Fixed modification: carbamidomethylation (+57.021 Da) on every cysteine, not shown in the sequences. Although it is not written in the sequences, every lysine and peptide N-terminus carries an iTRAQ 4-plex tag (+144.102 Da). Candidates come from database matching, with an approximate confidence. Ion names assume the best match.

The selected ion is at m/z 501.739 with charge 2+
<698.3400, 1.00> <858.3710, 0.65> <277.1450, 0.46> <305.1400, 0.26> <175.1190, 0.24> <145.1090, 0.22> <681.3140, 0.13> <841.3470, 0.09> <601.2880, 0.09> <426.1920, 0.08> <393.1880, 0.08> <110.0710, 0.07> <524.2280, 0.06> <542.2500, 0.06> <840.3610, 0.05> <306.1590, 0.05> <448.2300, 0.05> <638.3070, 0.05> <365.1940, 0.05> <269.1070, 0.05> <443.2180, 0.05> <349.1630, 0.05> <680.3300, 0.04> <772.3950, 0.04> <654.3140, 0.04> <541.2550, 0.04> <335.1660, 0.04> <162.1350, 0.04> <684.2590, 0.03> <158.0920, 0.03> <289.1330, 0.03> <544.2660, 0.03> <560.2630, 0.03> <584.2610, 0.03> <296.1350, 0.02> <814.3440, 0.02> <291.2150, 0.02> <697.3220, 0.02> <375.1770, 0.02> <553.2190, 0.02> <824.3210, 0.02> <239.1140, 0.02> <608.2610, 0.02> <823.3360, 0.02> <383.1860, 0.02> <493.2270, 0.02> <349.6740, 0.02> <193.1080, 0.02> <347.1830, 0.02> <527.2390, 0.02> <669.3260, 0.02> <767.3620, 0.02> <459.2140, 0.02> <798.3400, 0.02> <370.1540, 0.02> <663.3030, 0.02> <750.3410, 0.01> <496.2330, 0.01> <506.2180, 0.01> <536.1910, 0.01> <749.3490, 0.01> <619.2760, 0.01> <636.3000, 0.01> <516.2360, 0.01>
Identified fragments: 110.07 = immonium H, 145.11 = intact tag, 158.09 = y1-17, 175.12 = y1, 239.11 = internal TH, 269.11 = internal HM, 277.15 = a1, 289.13 = y2-17, 296.14 = internal GTH, 305.14 = b1, 306.16 = y2, 349.16 = b5^2+, 349.67 = y6^2+, 370.15 = internal THM, 393.19 = internal PGTH, 426.19 = y3-17, 443.22 = y3, 459.21 = b3, 493.23 = precursor-17^2+, 524.23 = internal PGTHM, 527.24 = y4-17, 542.25 = b4-18, 544.27 = y4, 560.26 = b4, 584.26 = y5-17, 601.29 = y5, 669.33 = a5, 680.33 = y6-18, 681.31 = y6-17, 697.32 = b5, 698.34 = y6
Putative IDs:
1. CPGTHMR (0.99)
Mods: only the fixed ones | Elemental formula: C37[13C]3H67N14[15N]O11S2 | Monoisotopic mass: 1001.4657 Da | Explained intensity: 68% | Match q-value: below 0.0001 | From protein: Sperm acrosome membrane-associated protein 4 (Spaca4, Q80ZQ0) | Taxon: Mus musculus | Stretches of unproven order: none

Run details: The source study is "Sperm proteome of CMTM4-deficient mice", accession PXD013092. The origin of the sample is Mus musculus. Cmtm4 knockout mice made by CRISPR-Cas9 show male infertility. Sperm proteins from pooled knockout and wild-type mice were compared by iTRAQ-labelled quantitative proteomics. Sample details: material: sperm; itraq mix: Cmtm4 knockout and wild type. enzyme=trypsin. MS instrument: Q Exactive.